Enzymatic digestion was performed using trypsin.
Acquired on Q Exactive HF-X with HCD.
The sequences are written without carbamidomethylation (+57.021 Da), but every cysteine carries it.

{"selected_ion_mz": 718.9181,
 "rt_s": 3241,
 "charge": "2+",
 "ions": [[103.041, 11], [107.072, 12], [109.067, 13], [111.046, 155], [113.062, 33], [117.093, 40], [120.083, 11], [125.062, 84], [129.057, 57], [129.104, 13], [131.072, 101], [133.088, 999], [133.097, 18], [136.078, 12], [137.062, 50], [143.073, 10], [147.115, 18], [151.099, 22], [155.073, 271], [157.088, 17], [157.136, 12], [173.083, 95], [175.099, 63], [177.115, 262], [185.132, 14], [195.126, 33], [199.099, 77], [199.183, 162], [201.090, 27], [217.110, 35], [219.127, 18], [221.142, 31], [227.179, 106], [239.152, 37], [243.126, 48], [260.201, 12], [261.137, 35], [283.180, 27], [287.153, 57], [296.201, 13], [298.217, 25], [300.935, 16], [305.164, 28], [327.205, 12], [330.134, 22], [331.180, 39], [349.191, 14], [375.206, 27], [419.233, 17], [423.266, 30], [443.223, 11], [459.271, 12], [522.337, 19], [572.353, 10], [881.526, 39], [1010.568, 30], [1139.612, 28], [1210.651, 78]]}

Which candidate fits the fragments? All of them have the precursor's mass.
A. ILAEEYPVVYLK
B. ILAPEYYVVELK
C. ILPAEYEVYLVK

Answer: A (ILAEEYPVVYLK).

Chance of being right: 0.99
Fragment assignments:
a2 199.183
b2 227.179
y10 1210.651
y7 881.526
y8 1010.568
y3 423.266
y9 1139.612
b3 298.217
y4 522.337
y1 147.115
y1-H2O 129.104
imm Y 136.078
y2 260.201